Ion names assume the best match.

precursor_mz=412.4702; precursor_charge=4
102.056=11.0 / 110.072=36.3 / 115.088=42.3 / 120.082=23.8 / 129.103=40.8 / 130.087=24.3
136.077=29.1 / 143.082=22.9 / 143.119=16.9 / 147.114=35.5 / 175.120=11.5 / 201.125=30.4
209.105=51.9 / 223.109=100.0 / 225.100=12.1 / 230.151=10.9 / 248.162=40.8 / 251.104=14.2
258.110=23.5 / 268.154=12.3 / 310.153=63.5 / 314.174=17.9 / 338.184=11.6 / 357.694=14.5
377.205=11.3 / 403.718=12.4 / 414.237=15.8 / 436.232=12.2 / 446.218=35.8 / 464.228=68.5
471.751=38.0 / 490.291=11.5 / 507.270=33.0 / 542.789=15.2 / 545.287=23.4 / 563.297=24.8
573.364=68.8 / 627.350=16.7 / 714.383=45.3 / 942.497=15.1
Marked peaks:
y1: 147.114
y2: 248.162
y3: 377.205
y4: 490.291
y5: 627.350
y6: 714.383
y6^2+: 357.694
y7^2+: 414.237
y8: 942.497
y8^2+: 471.751
y9^2+: 507.270
y10^2+: 542.789
b2: 209.105
b3: 310.153
b5: 464.228
b6: 563.297
y1-H2O: 129.103
y1-NH3: 130.087
y2-H2O: 230.151
b5-H2O: 446.218
b6-H2O: 545.287
a5: 436.232
internal AA-CO: 115.088
internal AA: 143.082
internal LS: 201.125
internal SH: 225.100
internal AAD: 258.110
internal LSH: 338.184
imm E: 102.056
imm H: 110.072
Match: AHTPGVAADLSHIETK
Estimated probability: 99%
Protein: Malate dehydrogenase, mitochondrial (MDH2, P40926); Residues: 59-74; Precursor neutral mass: 1645.852 Da; Residues whose order the peaks leave open: A1-H2, P4-G5

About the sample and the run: The sample derives from Homo sapiens. The sample: material: saliva; clinical group: healthy; fraction: 2. MS2 fragmentation method: HCD.